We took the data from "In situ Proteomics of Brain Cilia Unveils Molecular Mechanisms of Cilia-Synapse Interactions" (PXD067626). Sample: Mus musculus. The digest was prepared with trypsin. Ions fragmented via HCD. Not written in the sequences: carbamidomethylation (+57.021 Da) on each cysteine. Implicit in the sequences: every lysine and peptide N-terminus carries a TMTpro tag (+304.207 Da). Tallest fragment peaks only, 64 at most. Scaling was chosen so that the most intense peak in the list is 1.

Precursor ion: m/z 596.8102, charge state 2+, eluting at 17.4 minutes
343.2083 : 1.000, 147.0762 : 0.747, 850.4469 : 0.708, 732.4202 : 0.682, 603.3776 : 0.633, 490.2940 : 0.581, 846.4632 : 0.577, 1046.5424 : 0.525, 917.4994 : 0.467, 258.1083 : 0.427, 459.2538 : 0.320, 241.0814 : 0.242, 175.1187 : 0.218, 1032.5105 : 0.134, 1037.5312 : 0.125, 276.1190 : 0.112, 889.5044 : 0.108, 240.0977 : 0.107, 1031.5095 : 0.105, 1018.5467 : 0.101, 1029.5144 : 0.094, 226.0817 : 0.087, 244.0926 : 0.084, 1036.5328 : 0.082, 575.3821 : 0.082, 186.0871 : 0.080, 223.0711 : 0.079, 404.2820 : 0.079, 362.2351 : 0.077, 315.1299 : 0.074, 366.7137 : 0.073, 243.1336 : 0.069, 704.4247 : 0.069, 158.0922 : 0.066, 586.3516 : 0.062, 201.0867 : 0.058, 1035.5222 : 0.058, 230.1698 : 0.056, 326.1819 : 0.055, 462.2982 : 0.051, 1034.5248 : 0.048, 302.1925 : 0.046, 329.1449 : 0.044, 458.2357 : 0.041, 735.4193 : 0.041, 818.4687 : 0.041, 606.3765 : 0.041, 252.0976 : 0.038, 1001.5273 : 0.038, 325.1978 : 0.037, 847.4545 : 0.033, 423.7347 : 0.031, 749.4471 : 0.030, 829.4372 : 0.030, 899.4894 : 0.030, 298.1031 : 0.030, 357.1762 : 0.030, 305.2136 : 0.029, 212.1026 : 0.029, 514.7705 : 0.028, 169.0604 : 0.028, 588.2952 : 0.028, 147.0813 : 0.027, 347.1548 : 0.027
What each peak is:
147.0762 y1
276.1190 y2
347.1548 y3
362.2351 b1
490.2940 b2
603.3776 b3
732.4202 b4
846.4632 b5
917.4994 b6
1046.5424 b7
258.1083 y2-18
329.1449 y3-18
586.3516 b3-17
829.4372 b5-17
899.4894 b6-18
1029.5144 b7-17
462.2982 a2
575.3821 a3
704.4247 a4
818.4687 a5
889.5044 a6
1018.5467 a7
588.2952 precursor-17^2+
158.0922 internal NA-28
186.0871 internal NA
201.0867 internal AE
226.0817 internal EN-18
243.1336 internal LE
244.0926 internal EN
315.1299 internal ENA
357.1762 internal LEN
305.2136 intact tag
Possible peptides: {"GQLENAEQ": "99%"}
Calculated monoisotopic mass: 1191.6056 Da | Error: +0.2 ppm | Bond coverage: 7 of 7 | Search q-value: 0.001 | Taxon: Mus musculus